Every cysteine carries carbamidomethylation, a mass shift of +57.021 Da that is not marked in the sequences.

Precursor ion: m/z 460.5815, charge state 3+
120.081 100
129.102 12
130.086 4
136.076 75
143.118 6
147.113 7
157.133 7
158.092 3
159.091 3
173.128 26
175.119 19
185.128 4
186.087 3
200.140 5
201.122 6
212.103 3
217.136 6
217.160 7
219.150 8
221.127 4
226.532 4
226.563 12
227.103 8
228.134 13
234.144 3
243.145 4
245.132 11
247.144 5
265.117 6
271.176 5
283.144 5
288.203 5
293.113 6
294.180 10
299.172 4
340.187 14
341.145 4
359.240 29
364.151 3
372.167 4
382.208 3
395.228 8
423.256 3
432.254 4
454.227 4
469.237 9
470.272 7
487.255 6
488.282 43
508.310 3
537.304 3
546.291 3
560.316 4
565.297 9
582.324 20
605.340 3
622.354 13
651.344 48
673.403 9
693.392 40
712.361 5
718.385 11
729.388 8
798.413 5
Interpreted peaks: 120.081 imm. F; 136.076 imm. Y; 157.133 int AI-CO; 158.092 y1-NH3; 175.119 y1; 185.128 int AI; 212.103 int NP; 227.103 int PE; 243.145 b2; 265.117 int YE-CO; 271.176 y2-NH3; 288.203 y2; 293.113 int YE; 340.187 int PEL; 341.145 int NPE; 359.240 y3; 364.151 int YEA; 454.227 int NPEL; 469.237 b4; 470.272 y4-H2O; 487.255 int PELF; 488.282 y4; 565.297 b5-NH3; 582.324 b5; 651.344 y5; 712.361 b6-NH3; 729.388 b6; 798.413 y6
Top hit: KNPELFYEAIR
ID confidence: 50%
Runners-up: KNPELFYEALR 50%
Observed mass: 1378.723 Da
Apparently also in the isolation window: GGIANLTFK (2+, m/z 460.76): 147.113 y1; 228.134 b3; 294.180 y2; 299.172 b4; 395.228 y3; 508.310 y4; 622.354 y5; 693.392 y6

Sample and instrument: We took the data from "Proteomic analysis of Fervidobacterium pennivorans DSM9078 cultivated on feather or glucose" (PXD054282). Derived from Fervidobacterium pennivorans DSM 9078. Sample conditions: strain: DSM 9078; genome: CP003260. For digestion, trypsin was used. Data were collected on Orbitrap Exploris 480.